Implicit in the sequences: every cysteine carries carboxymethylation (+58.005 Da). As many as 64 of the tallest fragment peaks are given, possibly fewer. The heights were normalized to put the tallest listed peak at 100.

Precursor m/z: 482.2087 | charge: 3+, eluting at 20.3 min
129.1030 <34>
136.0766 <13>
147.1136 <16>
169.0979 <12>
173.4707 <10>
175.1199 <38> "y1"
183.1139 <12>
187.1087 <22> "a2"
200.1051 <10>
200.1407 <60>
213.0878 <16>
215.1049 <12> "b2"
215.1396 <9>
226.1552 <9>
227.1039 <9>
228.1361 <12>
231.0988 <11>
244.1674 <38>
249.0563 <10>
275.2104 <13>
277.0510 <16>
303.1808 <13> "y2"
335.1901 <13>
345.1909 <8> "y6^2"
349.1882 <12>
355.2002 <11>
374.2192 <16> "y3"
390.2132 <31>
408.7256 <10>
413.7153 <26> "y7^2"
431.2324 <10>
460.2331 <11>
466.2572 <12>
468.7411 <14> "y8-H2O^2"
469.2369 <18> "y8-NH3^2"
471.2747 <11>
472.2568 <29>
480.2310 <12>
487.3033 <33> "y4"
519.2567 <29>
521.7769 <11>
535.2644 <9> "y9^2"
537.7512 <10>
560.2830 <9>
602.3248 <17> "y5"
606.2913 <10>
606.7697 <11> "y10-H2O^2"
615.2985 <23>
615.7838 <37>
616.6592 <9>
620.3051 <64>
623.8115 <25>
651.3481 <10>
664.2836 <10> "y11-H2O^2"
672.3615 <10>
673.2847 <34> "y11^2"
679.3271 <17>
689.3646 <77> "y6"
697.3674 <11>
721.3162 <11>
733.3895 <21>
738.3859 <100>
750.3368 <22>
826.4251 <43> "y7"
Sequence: VDCDQHSDIAQR, confident
Monoisotopic mass: 1443.6049 Da | Precursor mass error: -0.4 ppm | Backbone bonds with an ion: 10 of 11 | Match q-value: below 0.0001 | Protein: Endoplasmic reticulum resident protein 44 (Erp44, Q9D1Q6) | Position in protein: 90-101 | Taxon: Mus musculus | Stretches of unproven order: D4-Q5

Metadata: Species: Mus musculus. Proteomes of naive CD4+ T cells from eIF4E-BP1/2 double knockout and wild type mice are compared before and after 48 h TCR stimulation. The design tests the effect of loss of the eIF4E-binding proteins and of T cell stimulation. Recorded for this sample: material: CD4+ T cells. The proteins underwent trypsin digestion. The mass spectrometer used for acquisition was Orbitrap Fusion.